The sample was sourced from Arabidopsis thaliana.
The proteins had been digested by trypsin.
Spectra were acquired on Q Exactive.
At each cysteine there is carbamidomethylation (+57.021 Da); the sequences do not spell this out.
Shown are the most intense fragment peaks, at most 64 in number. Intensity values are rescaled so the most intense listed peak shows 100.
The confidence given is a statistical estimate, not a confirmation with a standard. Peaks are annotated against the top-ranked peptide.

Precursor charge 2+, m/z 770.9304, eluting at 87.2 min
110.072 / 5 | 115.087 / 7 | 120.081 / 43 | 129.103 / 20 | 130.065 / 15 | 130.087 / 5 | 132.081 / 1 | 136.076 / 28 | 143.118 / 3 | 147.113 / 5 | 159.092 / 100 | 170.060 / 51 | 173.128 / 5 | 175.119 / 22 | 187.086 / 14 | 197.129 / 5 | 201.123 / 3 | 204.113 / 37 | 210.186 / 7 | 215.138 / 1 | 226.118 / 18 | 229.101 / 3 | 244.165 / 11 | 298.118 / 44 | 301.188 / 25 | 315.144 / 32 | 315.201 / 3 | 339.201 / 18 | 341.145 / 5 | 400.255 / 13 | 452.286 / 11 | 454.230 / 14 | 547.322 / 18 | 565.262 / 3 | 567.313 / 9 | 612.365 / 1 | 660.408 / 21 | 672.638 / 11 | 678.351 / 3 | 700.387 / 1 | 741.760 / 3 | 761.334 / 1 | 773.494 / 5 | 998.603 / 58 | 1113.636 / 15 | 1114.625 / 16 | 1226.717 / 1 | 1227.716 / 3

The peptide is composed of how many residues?
Peptide length = 13 residues.

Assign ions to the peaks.
immonium F: 120.081
y1-H2O: 129.103
y1-NH3: 130.087
y1: 147.113
immonium W: 159.092
internal-PQ: 226.118
y2: 244.165
b2-NH3: 298.118
y3: 301.188
b2: 315.144
internal-PQL: 339.201
internal-DPQ: 341.145
y4: 400.255
internal-PQLL: 452.286
internal-QIDP: 454.230
y5: 547.322
y6: 660.408
y7: 773.494
y9: 998.603
y10: 1113.636
y11: 1226.717

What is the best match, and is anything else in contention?
1. WQIDPQLLFVGPK (99%)

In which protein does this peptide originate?
(thale cress) hypothetical protein (At5g50180, A0A178UKR9), residues 13 to 25.

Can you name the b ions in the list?
b2.

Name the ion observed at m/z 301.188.
The identity of the m/z 301.188 peak is y3: the last 3 residues (GPK), charge 1+.

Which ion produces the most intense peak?
Assignment for m/z 159.092: immonium W, i.e. the immonium ion of tryptophan.